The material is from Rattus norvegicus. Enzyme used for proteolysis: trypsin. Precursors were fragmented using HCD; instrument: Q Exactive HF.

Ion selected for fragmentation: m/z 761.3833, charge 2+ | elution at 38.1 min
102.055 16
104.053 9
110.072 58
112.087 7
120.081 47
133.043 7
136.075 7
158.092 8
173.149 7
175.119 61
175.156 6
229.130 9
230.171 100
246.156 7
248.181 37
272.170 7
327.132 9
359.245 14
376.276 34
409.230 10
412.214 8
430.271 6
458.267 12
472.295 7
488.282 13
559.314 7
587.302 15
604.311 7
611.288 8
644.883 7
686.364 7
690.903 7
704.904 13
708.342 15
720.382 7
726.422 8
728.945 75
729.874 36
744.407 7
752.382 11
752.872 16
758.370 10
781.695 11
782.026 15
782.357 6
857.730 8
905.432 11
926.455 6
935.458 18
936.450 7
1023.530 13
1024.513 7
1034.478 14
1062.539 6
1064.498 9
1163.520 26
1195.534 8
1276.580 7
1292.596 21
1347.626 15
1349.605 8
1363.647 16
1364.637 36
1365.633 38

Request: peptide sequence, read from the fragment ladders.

The precursor ion (m/z 761.3833, charge 2+) has a neutral mass of 1520.752 Da.

The y series goes from the C-terminus, and its starting value is water plus a proton (19.018):
y1 175.119: +156.101 = R
y2 246.156: +71.037 = A
y3 359.245: +113.089 = L/I
y4 488.282: +129.037 = E
y 935.458: +447.176 = a gap that this step does not resolve
y 1064.498: +129.040 = E
y 1195.534: +131.036 = M
Beyond the last y ion, up to the whole peptide (MH+): 326.23 = P with the terminal +229.16

b series, reading in from the N-terminus, initial value a proton (1.007):
b2 458.267: +457.260 = a gap that fits D + L/I, or E + V, or M + P, or N + N, after taking off the terminal +229.16 (order open)
b3 587.302: +129.035 = E
b5 758.370: +171.068 = a gap that fits G + N (order open)
b6 905.432: +147.062 = F
b7 1034.478: +129.046 = E
b8 1163.520: +129.042 = E
b10 1347.626: +184.106 = a gap that fits A + L/I (order open)
Subtract the last b ion from the whole peptide (MH+, less water): 156.12 = R

Partial sequence: [+229.1629]-PME[171.068]FEELAR. Read L as L or I.

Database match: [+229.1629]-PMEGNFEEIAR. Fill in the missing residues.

171.068 Da is GN, whose residues add up to 171.064.
The whole peptide comes to 1520.750 Da, against 1520.752 measured.

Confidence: near certain, 99%
Peaks accounted for:
230.171	tag ion
175.119	y(1)
120.081	Imm-F
1163.520	b(8)
935.458	y(8)
102.055	Imm-E
752.872	precursor-NH3^2
1347.626	b(10)
587.302	b(3)
359.245	y(3)
1034.478	b(7)
488.282	y(4)
458.267	b(2)
752.382	precursor-H2O^2
905.432	b(6)
758.370	b(5)
229.130	y(2)-NH3
104.053	Imm-M
1064.498	y(9)
158.092	y(1)-NH3
1195.534	y(10)
559.314	a(3)
112.087	Imm-R-NH3
246.156	y(2)
430.271	a(2)